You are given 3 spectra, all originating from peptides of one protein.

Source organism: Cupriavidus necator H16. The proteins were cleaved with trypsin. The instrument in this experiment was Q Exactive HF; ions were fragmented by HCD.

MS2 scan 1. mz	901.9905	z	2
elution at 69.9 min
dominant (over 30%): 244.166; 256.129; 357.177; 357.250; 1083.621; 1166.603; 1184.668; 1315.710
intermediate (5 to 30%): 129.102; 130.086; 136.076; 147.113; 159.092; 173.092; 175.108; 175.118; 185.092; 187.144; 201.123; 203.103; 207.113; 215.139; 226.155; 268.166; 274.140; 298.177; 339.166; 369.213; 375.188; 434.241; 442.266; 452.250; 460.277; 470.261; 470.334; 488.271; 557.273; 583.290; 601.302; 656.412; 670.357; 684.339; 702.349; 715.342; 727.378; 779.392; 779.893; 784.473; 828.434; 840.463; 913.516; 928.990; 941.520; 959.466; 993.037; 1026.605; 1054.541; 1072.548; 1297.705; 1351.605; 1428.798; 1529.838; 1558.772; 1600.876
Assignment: TTATLMTGIEQWLLPK
Est. probability: 99%
Matched peaks: 147.113 is y1+ | 244.166 is y2+ | 357.250 is y3+ | 470.334 is y4+ | 656.412 is y5+ | 784.473 is y6+ | 913.516 is y7+ | 1026.605 is y8+ | 1083.621 is y9+ | 1184.668 is y10+ | 1315.710 is y11+ | 1428.798 is y12+ | 1529.838 is y13+ | 1600.876 is y14+ | 203.103 is b2+ | 274.140 is b3+ | 375.188 is b4+ | 488.271 is b5+ | 129.102 is y1-H2O+ | 130.086 is y1-NH3+ | 226.155 is y2-H2O+ | 1297.705 is y11-H2O+ | 185.092 is b2-H2O+ | 256.129 is b3-H2O+ | 357.177 is b4-H2O+ | 470.261 is b5-H2O+ | 601.302 is b6-H2O+ | 702.349 is b7-H2O+ | 175.108 is a2+ | 460.277 is a5+ | 173.092 is int(TA) | 187.144 is int(TL-CO) | 215.139 is int(TL) | 557.273 is int(IEQW) | 159.092 is imm(W)

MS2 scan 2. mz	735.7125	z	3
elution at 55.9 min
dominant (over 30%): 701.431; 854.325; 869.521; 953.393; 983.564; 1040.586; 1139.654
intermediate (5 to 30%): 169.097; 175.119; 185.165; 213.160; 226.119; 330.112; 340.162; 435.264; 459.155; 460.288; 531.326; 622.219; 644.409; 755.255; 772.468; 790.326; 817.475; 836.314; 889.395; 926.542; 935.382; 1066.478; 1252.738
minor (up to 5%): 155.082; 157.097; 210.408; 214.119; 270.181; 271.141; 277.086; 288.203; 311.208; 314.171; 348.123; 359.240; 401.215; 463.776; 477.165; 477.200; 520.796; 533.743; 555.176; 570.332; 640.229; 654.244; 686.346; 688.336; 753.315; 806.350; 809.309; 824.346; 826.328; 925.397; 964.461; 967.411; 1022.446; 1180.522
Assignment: EAM(+15.99)EYDVVIVGGGPAGLATAIR
Est. probability: 99%
Matched peaks: 175.119 is y1+ | 288.203 is y2+ | 359.240 is y3+ | 460.288 is y4+ | 531.326 is y5+ | 644.409 is y6+ | 701.431 is y7+ | 772.468 is y8+ | 869.521 is y9+ | 435.264 is y9++ | 926.542 is y10+ | 463.776 is y10++ | 983.564 is y11+ | 1040.586 is y12+ | 520.796 is y12++ | 1139.654 is y13+ | 570.332 is y13++ | 1252.738 is y14+ | 348.123 is b3+ | 477.165 is b4+ | 640.229 is b5+ | 755.255 is b6+ | 854.325 is b7+ | 953.393 is b8+ | 1066.478 is b9+ | 330.112 is b3-H2O+ | 459.155 is b4-H2O+ | 622.219 is b5-H2O+ | 790.326 is b7-CH4SO+ | 836.314 is b7-H2O+ | 889.395 is b8-CH4SO+ | 935.382 is b8-H2O+ | 826.328 is a7+ | 925.397 is a8+ | 155.082 is int(GP) | 157.097 is int(VG) | 169.097 is int(PA) | 185.165 is int(VI-CO) | 213.160 is int(VI) | 214.119 is int(VGG) | 226.119 is int(GPA) | 270.181 is int(IVG) | 271.141 is int(VGGG) | 277.086 is int(M(+15.99)E) | 314.171 is int(DVV) | 555.176 is int(M(+15.99)EYD)

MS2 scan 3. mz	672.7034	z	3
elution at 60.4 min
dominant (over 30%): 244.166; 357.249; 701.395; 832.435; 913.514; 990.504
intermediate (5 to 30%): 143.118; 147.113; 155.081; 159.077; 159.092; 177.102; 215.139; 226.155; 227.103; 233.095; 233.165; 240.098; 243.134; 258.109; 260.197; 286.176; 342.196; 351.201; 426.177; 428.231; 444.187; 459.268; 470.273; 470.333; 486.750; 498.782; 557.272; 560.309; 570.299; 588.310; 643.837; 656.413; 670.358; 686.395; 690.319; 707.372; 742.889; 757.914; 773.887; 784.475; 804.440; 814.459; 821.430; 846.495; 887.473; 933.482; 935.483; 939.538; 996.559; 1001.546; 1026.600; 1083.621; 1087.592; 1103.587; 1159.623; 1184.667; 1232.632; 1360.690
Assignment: GRTTATLMTGIEQWLLPK
Est. probability: 99%
Matched peaks: 147.113 is y1+ | 244.166 is y2+ | 357.249 is y3+ | 470.333 is y4+ | 656.413 is y5+ | 784.475 is y6+ | 913.514 is y7+ | 1026.600 is y8+ | 1083.621 is y9+ | 1184.667 is y10+ | 588.310 is b6+ | 701.395 is b7+ | 351.201 is b7++ | 832.435 is b8+ | 933.482 is b9+ | 990.504 is b10+ | 1103.587 is b11+ | 1232.632 is b12+ | 1360.690 is b13+ | 773.887 is b14++ | 226.155 is y2-H2O+ | 570.299 is b6-H2O+ | 342.196 is b7-H2O++ | 486.750 is b10-H2O++ | 821.430 is b15-H2O++ | 804.440 is a8+ | 159.077 is int(TG) | 215.139 is int(TL) | 233.095 is int(MT) | 240.098 is int(EQ-H2O) | 243.134 is int(IE) | 258.109 is int(EQ) | 286.176 is int(ATL) | 426.177 is int(EQW-H2O) | 428.231 is int(QWL) | 444.187 is int(EQW) | 557.272 is int(IEQW) | 159.092 is imm(W)

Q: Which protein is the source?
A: Electron transfer flavoprotein-ubiquinone oxidoreductase (fixC, Q0KC07).

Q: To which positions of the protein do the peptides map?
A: EAMEYDVVIVGGGPAGLATAIR (14-35), GRTTATLMTGIEQWLLPK (404-421), TTATLMTGIEQWLLPK (406-421).

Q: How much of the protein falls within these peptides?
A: They cover 40 of 562 residues (7%).